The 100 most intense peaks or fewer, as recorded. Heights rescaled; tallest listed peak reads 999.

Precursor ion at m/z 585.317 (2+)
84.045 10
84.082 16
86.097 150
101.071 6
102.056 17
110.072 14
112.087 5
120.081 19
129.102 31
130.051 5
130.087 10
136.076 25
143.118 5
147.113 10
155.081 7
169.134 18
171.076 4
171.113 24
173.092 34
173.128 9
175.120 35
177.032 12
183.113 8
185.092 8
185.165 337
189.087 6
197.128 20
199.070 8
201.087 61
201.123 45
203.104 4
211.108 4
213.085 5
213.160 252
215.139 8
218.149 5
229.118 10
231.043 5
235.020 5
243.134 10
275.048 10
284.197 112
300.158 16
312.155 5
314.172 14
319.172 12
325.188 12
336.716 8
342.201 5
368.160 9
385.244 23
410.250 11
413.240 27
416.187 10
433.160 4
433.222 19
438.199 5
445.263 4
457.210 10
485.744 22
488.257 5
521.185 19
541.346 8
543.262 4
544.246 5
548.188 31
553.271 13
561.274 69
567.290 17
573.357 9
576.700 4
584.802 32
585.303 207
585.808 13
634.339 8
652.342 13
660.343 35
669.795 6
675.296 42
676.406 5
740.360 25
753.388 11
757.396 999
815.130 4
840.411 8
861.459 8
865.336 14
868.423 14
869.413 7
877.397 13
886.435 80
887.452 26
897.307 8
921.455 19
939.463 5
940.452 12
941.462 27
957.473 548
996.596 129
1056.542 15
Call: LVAEPVQNGSR
Confidence: 99%
Elemental formula: C49H84N16O17 | Calculated monoisotopic mass: 1168.6200 Da | Cleavages seen: 8 of 10 | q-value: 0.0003 | Order not shown by the fragments: Q7-N8, G9-S10
Marked peaks: immonium E-H2O = 84.045 | immonium L/I = 86.097 | immonium Q = 101.071 | immonium E = 102.056 | immonium R-NH3 = 112.087 | internal VA-CO = 143.118 | internal PV-CO = 169.134 | internal VA = 171.113 | internal AE-CO = 173.092 | y1+ = 175.120 | a2+ = 185.165 | internal PV = 197.128 | internal AE = 201.087 | b2+ = 213.160 | b3+ = 284.197 | internal VAE = 300.158 | y3+ = 319.172 | internal PVQ = 325.188 | a4+ = 385.244 | b4+ = 413.240 | y4-NH3+ = 416.187 | y5-H2O+ = 543.262 | y5-NH3+ = 544.246 | y5+ = 561.274 | y6+ = 660.343 | y7+ = 757.396 | y8-H2O+ = 868.423 | y8-NH3+ = 869.413 | y8+ = 886.435 | y9-H2O+ = 939.463 | y9-NH3+ = 940.452 | y9+ = 957.473 | y10+ = 1056.542

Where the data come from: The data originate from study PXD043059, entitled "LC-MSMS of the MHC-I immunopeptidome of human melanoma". Sampled organism(s): Homo sapiens. Recorded for this sample: extract: MHC class I immunoprecipitated peptides. A protease was not used on the sample before the peptides were measured. Instrument: orbitrap.